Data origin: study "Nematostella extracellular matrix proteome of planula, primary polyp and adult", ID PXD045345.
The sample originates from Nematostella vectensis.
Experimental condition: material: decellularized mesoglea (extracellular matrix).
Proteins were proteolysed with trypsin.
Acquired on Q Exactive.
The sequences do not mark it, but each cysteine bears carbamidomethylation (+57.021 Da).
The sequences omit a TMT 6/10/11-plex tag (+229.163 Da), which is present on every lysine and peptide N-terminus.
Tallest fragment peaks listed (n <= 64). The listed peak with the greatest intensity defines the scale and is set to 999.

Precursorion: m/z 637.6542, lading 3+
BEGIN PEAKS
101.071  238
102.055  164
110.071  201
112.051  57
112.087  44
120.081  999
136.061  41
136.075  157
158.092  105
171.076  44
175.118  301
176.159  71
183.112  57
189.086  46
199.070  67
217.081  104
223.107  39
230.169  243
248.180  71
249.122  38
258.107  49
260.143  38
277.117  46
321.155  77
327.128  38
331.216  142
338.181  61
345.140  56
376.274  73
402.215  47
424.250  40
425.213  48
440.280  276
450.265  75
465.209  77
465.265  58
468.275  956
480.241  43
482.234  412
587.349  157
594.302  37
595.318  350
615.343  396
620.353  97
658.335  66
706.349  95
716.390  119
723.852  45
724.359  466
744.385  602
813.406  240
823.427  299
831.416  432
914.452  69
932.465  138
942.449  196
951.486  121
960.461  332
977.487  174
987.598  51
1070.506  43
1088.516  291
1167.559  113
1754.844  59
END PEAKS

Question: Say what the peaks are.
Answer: 175.12 (y1), 338.18 (y2), 425.21 (y3), 482.23 (y4), 595.32 (y5), 724.36 (y6), 823.43 (y7), 951.49 (y8), 1167.56 (y10), 331.22 (b1), 468.28 (b2), 615.34 (b3), 744.39 (b4), 831.42 (b5), 960.46 (b6), 1088.52 (b7), 594.30 (b8^2+), 158.09 (y1-NH3), 321.16 (y2-NH3), 465.21 (y4-NH3), 706.35 (y6-H2O), 450.27 (b2-H2O), 813.41 (b5-H2O), 942.45 (b6-H2O), 1070.51 (b7-H2O), 440.28 (a2), 587.35 (a3), 716.39 (a4), 932.47 (a6), 189.09 (ES-CO internal), 199.07 (ES-H2O internal), 217.08 (ES internal), 249.12 (FE-CO internal), 258.11 (EQ internal), 277.12 (FE internal), 327.13 (SEQ-H2O internal), 345.14 (SEQ internal), 101.07 (imm. Q), 102.06 (imm. E), 110.07 (imm. H), 112.09 (imm. R-NH3), 120.08 (imm. F), 136.08 (imm. Y), 230.17 (tag ion)

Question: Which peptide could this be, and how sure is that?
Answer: THFESEQVEIGSYR (confidence 0.99)